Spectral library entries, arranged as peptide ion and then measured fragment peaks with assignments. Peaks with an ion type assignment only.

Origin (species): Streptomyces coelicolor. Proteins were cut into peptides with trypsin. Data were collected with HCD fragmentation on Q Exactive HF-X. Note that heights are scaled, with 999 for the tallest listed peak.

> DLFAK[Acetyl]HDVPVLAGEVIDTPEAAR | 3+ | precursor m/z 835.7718
- 102.06 | 69 [immonium E]
- 120.08 | 83 [immonium F]
- 126.09 | 42 [immonium K(ac)-17]
- 129.07 | 71 [internal-AG]
- 157.13 | 38 [internal-LA-28]
- 159.08 | 24 [internal-GE-28]
- 169.13 | 253 [internal-VP-28]
- 175.12 | 135 [y1]
- 185.13 | 85 [internal-LA]
- 185.16 | 71 [internal-VL-28]
- 187.07 | 164 [internal-GE]
- 197.13 | 248 [internal-VP]
- 201.12 | 113 [a2]
- 213.16 | 34 [internal-VL]
- 217.08 | 32 [internal-DT]
- 227.10 | 25 [internal-PE]
- 229.12 | 121 [b2]
- 242.15 | 89 [internal-AK[Acetyl]]
- 246.16 | 39 [y2]
- 258.11 | 193 [internal-AGE]
- 286.14 | 102 [internal-GEV]
- 298.14 | 42 [internal-PEA]
- 310.21 | 148 [internal-PVL]
- 317.19 | 126 [y3]
- 352.16 | 51 [internal-HDV]
- 357.18 | 68 [internal-AGEV]
- 371.19 | 101 [internal-LAGE]
- 376.19 | 39 [b3]
- 381.25 | 69 [internal-PVLA]
- 438.27 | 34 [internal-PVLAG]
- 447.22 | 28 [b4]
- 484.75 | 63 [b8(2+)]
- 522.27 | 25 [internal-K[Acetyl]HDV]
- 526.26 | 71 [y5-17]
- 533.27 | 270 [b9(2+)]
- 543.29 | 515 [y5]
- 567.32 | 125 [internal-PVLAGE]
- 582.81 | 184 [b10(2+)]
- 617.33 | 42 [b5]
- 626.33 | 41 [y6-18]
- 627.31 | 27 [y6-17]
- 639.35 | 156 [b11(2+)]
- 644.34 | 914 [y6]
- 674.87 | 124 [b12(2+)]
- 703.38 | 106 [b13(2+)]
- 741.36 | 107 [y7-18]
- 754.39 | 80 [b6]
- 759.36 | 894 [y7]
- 767.89 | 32 [b14(2+)]
- 854.44 | 115 [y8-18]
- 869.41 | 262 [b7]
- 872.45 | 999 [y8]
- 940.49 | 94 [a8]
- 950.47 | 52 [b8-18]
- 968.48 | 952 [b8]
- 971.51 | 376 [y9]
- 1065.54 | 37 [b9]
- 1100.56 | 100 [y10]
- 1136.61 | 35 [a10]
- 1139.57 | 52 [y11-18]
- 1157.58 | 329 [y11]
- 1164.60 | 471 [b10]
- 1228.61 | 138 [y12]
- 1277.69 | 124 [b11]
- 1341.70 | 36 [y13]
- 1348.73 | 63 [b12]
- 1405.75 | 36 [b13]
- 1534.79 | 57 [b14]
Assignment confidence: 0.99

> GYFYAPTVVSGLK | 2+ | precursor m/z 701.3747
- 120.08 | 999 [immonium F]
- 129.10 | 128 [y1-18]
- 130.09 | 62 [y1-17]
- 136.08 | 335 [immonium Y]
- 143.12 | 28 [internal-GL-28]
- 147.11 | 125 [y1]
- 171.11 | 27 [internal-GL]
- 181.10 | 28 [internal-PT-18]
- 193.10 | 341 [a2]
- 199.11 | 40 [internal-PT]
- 201.12 | 46 [internal-TV]
- 207.11 | 42 [internal-YA-28]
- 221.09 | 282 [b2]
- 235.11 | 67 [internal-YA]
- 280.16 | 50 [internal-PTV-18]
- 283.14 | 282 [internal-YF-28]
- 298.18 | 62 [internal-PTV]
- 311.14 | 174 [internal-YF]
- 317.22 | 58 [y3]
- 368.16 | 238 [b3]
- 382.17 | 36 [internal-FYA]
- 397.25 | 51 [internal-PTVV]
- 400.75 | 101 [y8(2+)]
- 404.25 | 185 [y4]
- 503.32 | 130 [y5]
- 541.30 | 30 [internal-PTVVSG]
- 602.39 | 44 [y6]
- 703.43 | 52 [y7]
- 800.49 | 743 [y8]
- 871.52 | 371 [y9]
- 1034.59 | 235 [y10]
- 1181.65 | 41 [y11]
Assignment confidence: 0.99

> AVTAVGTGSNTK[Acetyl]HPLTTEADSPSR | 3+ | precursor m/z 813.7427
- 110.07 | 54 [immonium H]
- 126.09 | 53 [immonium K(ac)-17]
- 143.12 | 605 [a2]
- 145.10 | 148 [internal-TA-28]
- 155.08 | 27 [internal-TA-18]
- 171.11 | 513 [b2]
- 173.09 | 334 [internal-TA]
- 175.12 | 49 [y1]
- 201.12 | 30 [internal-VT]
- 228.13 | 62 [internal-AVG]
- 244.17 | 27 [a3]
- 254.15 | 468 [b3-18]
- 272.16 | 537 [b3]
- 315.20 | 68 [a4]
- 325.19 | 714 [b4-18]
- 329.18 | 33 [internal-TAVG]
- 342.18 | 45 [y3-17]
- 343.20 | 618 [b4]
- 359.20 | 76 [y3]
- 414.27 | 76 [a5]
- 424.26 | 67 [b5-18]
- 442.26 | 102 [b5]
- 446.23 | 638 [y4]
- 499.29 | 35 [b6]
- 561.26 | 38 [y5]
- 582.32 | 30 [b7-18]
- 587.29 | 54 [y11(2+)]
- 632.30 | 125 [y6]
- 646.81 | 58 [y12-18(2+)]
- 655.82 | 82 [y12(2+)]
- 740.87 | 39 [y13(2+)]
- 741.37 | 43 [y13(2+) 13C]
- 761.34 | 65 [y7]
- 791.39 | 50 [y14(2+)]
- 848.42 | 53 [y15(2+)]
- 862.39 | 119 [y8]
- 891.93 | 76 [y16(2+)]
- 892.43 | 91 [y16(2+) 13C]
- 911.44 | 29 [y17-18(2+)]
- 920.44 | 249 [y17(2+)]
- 962.46 | 49 [y18-17(2+)]
- 963.44 | 139 [y9]
- 970.97 | 188 [y18(2+)]
- 990.47 | 220 [y19-18(2+)]
- 999.48 | 977 [y19(2+)]
- 1040.01 | 80 [y20-18(2+)]
- 1049.01 | 273 [y20(2+)]
- 1075.53 | 31 [y21-18(2+)]
- 1076.52 | 84 [y10]
- 1084.53 | 90 [y21(2+)]
- 1126.55 | 51 [y22-17(2+)]
- 1135.06 | 105 [y22(2+)]
- 1155.56 | 36 [y11-18]
- 1173.57 | 999 [y11]
- 1310.63 | 268 [y12]
- 1480.72 | 34 [y13]
Assignment confidence: 0.99